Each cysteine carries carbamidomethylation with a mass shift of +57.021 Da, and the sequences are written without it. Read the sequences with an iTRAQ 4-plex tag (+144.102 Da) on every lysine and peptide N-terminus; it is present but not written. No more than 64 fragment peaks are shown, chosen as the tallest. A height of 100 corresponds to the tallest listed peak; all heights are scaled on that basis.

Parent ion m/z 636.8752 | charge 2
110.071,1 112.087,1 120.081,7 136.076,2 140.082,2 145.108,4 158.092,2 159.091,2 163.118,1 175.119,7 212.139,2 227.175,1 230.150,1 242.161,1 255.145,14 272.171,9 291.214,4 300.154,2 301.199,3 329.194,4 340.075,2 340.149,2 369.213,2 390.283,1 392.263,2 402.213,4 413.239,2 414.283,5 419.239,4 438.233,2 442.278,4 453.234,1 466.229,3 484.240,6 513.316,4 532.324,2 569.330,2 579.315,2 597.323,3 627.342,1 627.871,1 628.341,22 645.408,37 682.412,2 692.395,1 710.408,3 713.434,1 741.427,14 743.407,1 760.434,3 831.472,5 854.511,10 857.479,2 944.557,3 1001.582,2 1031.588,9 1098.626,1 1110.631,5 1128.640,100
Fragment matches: y1 +R 175.12, y2 +P 272.17, y3 +F 419.24, y4 +L 532.32, y5 +L 645.41, y6 +D 760.43, y7 +A 831.47, y8 +L 944.56, y9 +S 1031.59, b1 +P 242.16, b2 +S 329.19, b3 +L 442.28, b4 +A 513.32, b5 +D 628.34, b6 +L 741.43, b7 +L 854.51, b8 +F 1001.58, b9 +P 1098.63, y1-NH3 158.09, y2-NH3 255.15, y3-NH3 402.21, y6-NH3 743.41, a2 301.20, a3 414.28, a6 713.43, p-H2O++ 627.87, int. LL 227.18, int. LAD 300.15, int. LADL 413.24, Imm-R-NH3 112.09, Imm-F 120.08, intact tag 145.11
Likeliest peptide: PSLADLLFPR (almost certain)
Modified residues: only the fixed ones; Chemical formula: C57[13C]3H97N14[15N]O15; Calculated mass: 1271.7360 Da; Mass error: -0.1 ppm; Backbone bonds with an ion: 9 of 9; Taxon: Mus musculus; Observed mass: 1271.736 Da; Peptide ends: one end was not made by the enzyme

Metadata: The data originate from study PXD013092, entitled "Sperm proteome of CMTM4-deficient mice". The sample material stems from Mus musculus. The sample: material: sperm; itraq mix: Cmtm4 knockout and wild type. Protein cleavage by trypsin. The data come from Q Exactive.